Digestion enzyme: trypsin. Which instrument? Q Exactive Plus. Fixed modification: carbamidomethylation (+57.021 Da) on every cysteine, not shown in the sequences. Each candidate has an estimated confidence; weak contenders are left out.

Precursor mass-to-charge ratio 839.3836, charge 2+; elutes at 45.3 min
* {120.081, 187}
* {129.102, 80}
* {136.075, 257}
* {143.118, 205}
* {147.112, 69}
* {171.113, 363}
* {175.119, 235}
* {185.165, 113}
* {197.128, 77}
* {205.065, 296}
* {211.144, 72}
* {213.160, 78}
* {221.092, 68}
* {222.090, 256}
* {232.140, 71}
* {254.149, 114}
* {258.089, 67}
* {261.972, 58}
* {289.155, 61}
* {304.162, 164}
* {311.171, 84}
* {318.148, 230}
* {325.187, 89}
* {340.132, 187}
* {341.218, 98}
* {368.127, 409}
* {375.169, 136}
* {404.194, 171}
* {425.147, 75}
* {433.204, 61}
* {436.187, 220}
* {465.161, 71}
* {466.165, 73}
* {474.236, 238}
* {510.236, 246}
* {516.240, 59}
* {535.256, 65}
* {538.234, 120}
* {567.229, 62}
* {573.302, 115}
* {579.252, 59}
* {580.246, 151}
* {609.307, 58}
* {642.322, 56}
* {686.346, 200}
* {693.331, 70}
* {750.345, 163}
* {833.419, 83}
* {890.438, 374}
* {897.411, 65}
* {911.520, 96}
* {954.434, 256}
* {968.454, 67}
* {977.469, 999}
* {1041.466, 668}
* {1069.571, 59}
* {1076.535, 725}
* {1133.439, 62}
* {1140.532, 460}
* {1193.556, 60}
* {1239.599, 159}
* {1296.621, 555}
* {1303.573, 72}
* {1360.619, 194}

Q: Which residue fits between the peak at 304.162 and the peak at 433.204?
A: They sit 129.042 apart, and that matches glutamate (E) (residue mass 129.043).

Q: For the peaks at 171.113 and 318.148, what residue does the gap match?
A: Subtraction gives 147.035, which matches the residue mass of methionine (M) with oxidation (147.035).

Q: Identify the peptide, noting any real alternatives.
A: GLM(+15.99)GYVSGFGIM(+15.99)EER, probability 0.99

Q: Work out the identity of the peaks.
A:
  120.081 imm. F
  136.075 imm. Y
  143.118 a_2
  171.113 b_2
  175.119 y_1
  254.149 b_3-CH4SO
  304.162 y_2
  311.171 b_4-CH4SO
  318.148 b_3
  368.127 internal M(+15.99)GY
  375.169 b_4
  433.204 y_3
  474.236 b_5-CH4SO
  510.236 a_5
  516.240 y_4-CH4SO
  538.234 b_5
  573.302 b_6-CH4SO
  686.346 y_6-CH4SO
  750.345 y_6
  833.419 y_7-CH4SO
  890.438 y_8-CH4SO
  897.411 y_7
  954.434 y_8
  977.469 y_9-CH4SO
  1041.466 y_9
  1076.535 y_10-CH4SO
  1140.532 y_10
  1239.599 y_11-CH4SO
  1296.621 y_12-CH4SO
  1360.619 y_12